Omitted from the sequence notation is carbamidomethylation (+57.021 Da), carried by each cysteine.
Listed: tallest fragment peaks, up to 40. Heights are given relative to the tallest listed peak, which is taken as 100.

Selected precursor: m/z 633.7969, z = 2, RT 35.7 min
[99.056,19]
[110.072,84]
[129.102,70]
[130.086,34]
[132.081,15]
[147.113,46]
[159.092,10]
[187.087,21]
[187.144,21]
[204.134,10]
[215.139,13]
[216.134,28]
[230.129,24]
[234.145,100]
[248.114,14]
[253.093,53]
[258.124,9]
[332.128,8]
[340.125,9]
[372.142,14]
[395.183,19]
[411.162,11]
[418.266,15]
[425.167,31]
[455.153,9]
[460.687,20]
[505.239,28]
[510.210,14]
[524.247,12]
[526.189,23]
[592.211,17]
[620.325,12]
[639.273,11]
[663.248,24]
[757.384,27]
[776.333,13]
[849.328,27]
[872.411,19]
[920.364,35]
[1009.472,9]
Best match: AWHDHSDAISK
Conf.: 99%
Mods: none | Error: +0.3 ppm | Intensity explained: 76% | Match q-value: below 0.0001 | From protein: Alkyl hydroperoxide reductase C (ahpC, P0A0B5) | Protein's organism: Staphylococcus aureus | Precursor neutral mass: 1265.579 Da | Residues whose order the peaks leave open: A1-W2, S6-D7
Ion assignments: 234.145: y2+; 110.072: Imm-H; 129.102: y1-H2O+; 253.093: HD internal; 147.113: y1+; 920.364: b8+; 130.086: y1-NH3+; 425.167: b7++; 505.239: y9++; 216.134: y2-H2O+; 757.384: y7+; 849.328: b7+; 230.129: a2+; 460.687: b8++; 872.411: y8+; 395.183: b3+; 418.266: y4+; 510.210: b4+; 620.325: y6+; 411.162: HSDA internal; 159.092: Imm-W; 340.125: DHS internal; 455.153: DHSD internal; 1009.472: y9+; 258.124: b2+

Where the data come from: Biological source: Staphylococcus aureus. The sample: strain: SA191REV (sequence type 239); material: cells; medium: LB. The digest was prepared with trypsin. Source instrument: Q Exactive HF.